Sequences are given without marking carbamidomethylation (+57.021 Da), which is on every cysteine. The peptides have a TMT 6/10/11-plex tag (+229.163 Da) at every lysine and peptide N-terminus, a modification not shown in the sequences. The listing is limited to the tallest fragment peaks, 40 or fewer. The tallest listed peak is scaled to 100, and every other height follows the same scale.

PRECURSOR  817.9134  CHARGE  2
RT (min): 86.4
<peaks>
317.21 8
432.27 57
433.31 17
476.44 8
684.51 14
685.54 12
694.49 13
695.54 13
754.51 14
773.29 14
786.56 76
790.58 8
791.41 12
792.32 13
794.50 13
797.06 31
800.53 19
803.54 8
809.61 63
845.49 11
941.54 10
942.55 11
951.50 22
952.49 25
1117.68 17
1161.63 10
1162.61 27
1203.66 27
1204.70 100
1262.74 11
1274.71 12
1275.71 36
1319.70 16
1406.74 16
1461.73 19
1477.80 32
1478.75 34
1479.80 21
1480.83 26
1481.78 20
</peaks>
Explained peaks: y5 at 684.51; y10 at 1203.66; b1 +S at 317.21; b2 +D at 432.27; b6 at 791.41; b7 +C at 951.50; b9 +PL at 1161.63; b10 +L at 1274.71; b6-H2O at 773.29; b2 13C at 433.31
Putative IDs:
- SDSGSQCPLLWR, 99%
Modifications: only the fixed ones | Calculated mass: 1633.8085 Da | Precursor error: +2.3 ppm | Intensity explained: 21% | Bond coverage: 6 of 11 | Source protein: Nuclear exosome regulator NRDE2 (NRDE2, Q9H7Z3) | Protein positions: 1082-1093 | Protein's organism: Homo sapiens | Precursor neutral mass: 1633.812 Da | Residues whose order the peaks leave open: S3-Q6, P8-L9, W11-R12

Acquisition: The specimen is from Homo sapiens. Sample conditions: run type: fraction series; strain: Jurkat; material: cells; health: T-cell acute lymphoblastic leukemia cell line; time: 4 hours; tmt channels: vehicle (DMSO) x3, ALV1 1 µM, ALV2 1 µM; fraction: 12. The digesting enzyme was trypsin. Tandem mass spectra were obtained on Orbitrap Fusion Lumos by means of CID fragmentation. Low-resolution MS/MS; allow 0.5 m/z on fragment masses.